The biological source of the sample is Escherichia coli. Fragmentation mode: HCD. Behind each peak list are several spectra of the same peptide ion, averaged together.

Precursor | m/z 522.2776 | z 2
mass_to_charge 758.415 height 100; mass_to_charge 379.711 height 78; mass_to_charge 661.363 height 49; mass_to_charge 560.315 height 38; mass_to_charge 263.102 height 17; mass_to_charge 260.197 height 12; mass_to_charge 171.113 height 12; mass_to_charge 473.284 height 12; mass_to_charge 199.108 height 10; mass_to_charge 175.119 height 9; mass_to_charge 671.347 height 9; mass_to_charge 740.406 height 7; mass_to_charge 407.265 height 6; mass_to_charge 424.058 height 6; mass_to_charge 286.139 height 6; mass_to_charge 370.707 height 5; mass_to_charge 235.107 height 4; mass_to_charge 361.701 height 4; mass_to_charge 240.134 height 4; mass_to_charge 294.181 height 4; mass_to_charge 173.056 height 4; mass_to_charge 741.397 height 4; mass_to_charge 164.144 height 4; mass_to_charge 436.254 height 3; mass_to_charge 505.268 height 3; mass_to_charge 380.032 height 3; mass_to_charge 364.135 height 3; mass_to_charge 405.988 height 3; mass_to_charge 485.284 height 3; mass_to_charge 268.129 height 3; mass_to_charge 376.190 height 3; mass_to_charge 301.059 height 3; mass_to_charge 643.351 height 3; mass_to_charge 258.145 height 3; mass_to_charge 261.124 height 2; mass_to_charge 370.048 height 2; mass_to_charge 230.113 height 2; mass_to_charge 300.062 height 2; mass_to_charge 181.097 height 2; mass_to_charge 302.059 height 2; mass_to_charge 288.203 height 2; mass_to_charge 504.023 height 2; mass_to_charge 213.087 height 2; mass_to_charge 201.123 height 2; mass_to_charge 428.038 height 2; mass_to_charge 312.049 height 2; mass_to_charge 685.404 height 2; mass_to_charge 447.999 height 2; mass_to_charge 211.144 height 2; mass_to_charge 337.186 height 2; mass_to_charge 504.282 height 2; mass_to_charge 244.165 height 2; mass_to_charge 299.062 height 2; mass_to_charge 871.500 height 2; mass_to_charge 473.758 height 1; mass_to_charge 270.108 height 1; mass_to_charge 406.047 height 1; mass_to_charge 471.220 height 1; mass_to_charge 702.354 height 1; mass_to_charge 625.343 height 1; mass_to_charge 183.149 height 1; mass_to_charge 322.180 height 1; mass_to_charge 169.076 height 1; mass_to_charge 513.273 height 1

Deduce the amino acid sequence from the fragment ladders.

The neutral mass calculated from the precursor m/z 522.2776 and charge 2+ is 1042.541 Da.

y ions: C-terminus first, starting mass water plus a proton (19.018):
y1 175.119: +156.101 = R
y2 288.203: +113.084 = L/I
y4 473.284: +185.081 = possibly A + N, or G + Q (order not shown)
y5 560.315: +87.031 = S
y6 661.363: +101.048 = T
y7 758.415: +97.052 = P
y8 871.500: +113.085 = L/I
Intact peptide (MH+) less the final y ion: 172.05 = possibly D + G (order not shown)

b ladder (N-terminus first), start = proton (1.007):
b2 173.056: +172.049 = possibly D + G (order not shown)
b3 286.139: +113.083 = L/I

Sequence with mass gaps: <172.049>LPTS<185.081>LR. L = Leu or Ile.

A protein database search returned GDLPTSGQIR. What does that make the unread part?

- GD: calculated 172.048, observed 172.049
- GQ: calculated 185.080, observed 185.081
Calculated mass 1042.541 Da; observed 1042.541 Da.

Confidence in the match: 99%
Fragment ions: internal PT-CO 171.11 | b2 173.06 | y1 175.12 | internal PT-H2O 181.10 | internal LP-CO 183.15 | internal PT 199.11 | internal LP 211.14 | a3 258.15 | b3-H2O 268.13 | b3 286.14 | y2 288.20 | y6-H2O++ 322.18 | y7-H2O++ 370.71 | y7++ 379.71 | y8++ 436.25 | internal PTSGQ 471.22 | y4 473.28 | precursor-H2O++ 513.27 | y5 560.32 | y6-H2O 643.35 | y6 661.36 | y7-H2O 740.41 | y7-H2O isotope 741.40 | y7 758.42 | y8 871.50